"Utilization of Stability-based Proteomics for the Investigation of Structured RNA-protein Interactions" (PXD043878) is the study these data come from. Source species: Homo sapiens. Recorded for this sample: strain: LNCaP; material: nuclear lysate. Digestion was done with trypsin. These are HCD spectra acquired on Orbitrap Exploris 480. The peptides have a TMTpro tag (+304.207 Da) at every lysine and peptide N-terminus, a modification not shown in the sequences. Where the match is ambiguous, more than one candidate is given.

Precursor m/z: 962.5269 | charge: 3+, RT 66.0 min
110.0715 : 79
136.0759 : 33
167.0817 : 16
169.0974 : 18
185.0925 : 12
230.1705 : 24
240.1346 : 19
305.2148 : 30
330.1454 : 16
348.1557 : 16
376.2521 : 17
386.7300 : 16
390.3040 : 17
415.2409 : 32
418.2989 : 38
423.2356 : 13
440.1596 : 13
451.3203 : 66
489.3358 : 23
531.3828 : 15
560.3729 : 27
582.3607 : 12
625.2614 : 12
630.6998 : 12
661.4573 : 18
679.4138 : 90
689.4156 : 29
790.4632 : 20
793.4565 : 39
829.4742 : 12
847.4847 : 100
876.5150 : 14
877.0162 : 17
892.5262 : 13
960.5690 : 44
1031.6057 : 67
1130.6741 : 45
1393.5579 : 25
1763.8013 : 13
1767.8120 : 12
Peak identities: 847.48 (b6+) | 679.41 (y3+) | 1031.61 (b8+) | 451.32 (y1+) | 1130.67 (b9+) | 960.57 (b7+) | 793.46 (y4+) | 136.08 (imm Y) | 305.21 (intact tag) | 689.42 (b4+) | 560.37 (b3+) | 489.34 (b2+) | 790.46 (b5+) | 240.13 (internal-PAA) | 169.10 (internal-PA) | 376.25 (b1+) | 348.16 (internal-PSY) | 167.08 (internal-PS-H2O) | 330.15 (internal-PSY-H2O) | 892.53 (y5+) | 582.36 (y2+) | 185.09 (internal-PS) | 625.26 (internal-PSYYN) | 829.47 (b6-H2O+)
Match: ALAETGIAVPSYYNPAAVNPMK
Probability correct: 0.99
PTMs: only the fixed ones | Theoretical neutral mass: 2884.5654 Da | Precursor error: -2.3 ppm | Species: Homo sapiens | Measured neutral mass: 2884.559 Da | Order not shown by the fragments: P10-A17